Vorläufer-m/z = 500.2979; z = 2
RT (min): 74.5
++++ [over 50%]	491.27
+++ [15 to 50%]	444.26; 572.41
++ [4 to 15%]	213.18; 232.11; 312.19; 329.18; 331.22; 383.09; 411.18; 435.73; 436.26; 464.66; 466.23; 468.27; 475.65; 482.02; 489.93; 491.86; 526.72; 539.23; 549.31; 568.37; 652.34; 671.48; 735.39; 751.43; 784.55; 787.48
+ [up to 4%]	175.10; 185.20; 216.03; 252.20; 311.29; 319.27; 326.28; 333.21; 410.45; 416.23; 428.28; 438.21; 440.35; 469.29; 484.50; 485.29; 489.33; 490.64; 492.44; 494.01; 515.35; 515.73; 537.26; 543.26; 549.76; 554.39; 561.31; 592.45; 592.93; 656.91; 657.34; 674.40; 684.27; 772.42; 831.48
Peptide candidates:
1. QSIVGAIVGR | near certain, 99%
PTMs: none | Chemical formula: C43H78N14O13 | Mass error: -6.0 ppm | Intensity explained: 61% | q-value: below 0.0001 | Source protein: enoyl-[acyl-carrier-protein] reductase (AB1Y20_017248, A0AB34JLX0) | Residues: 677-686 | Residues whose order the peaks leave open: Q1-S2
Labelled peaks: y1 175.10, b2 216.03, y2 232.11, b3-NH3 312.19, b3 329.18, y3 331.22, b4-NH3 411.18, b4 428.28, y4 444.26, b5-NH3 468.27, b5-NH3 13C 469.29, b5 485.29, prec-H2O++ 491.27, y5 515.35, b6-NH3 539.23, y6-H2O 554.39, y6 572.41, b7-NH3 652.34, y7 671.48, b8-NH3 751.43, y8 784.55

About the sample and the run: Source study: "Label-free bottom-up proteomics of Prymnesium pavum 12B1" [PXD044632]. Derived from Prymnesium parvum. Sample conditions: strain: 12B1; material: lyophilized cell pellet; extract: tryptic peptides (urea/SDS lysate). The protease used was trypsin. Spectra from Orbitrap Fusion, fragmentation method CID. Fragment m/z values are accurate only to about 0.5.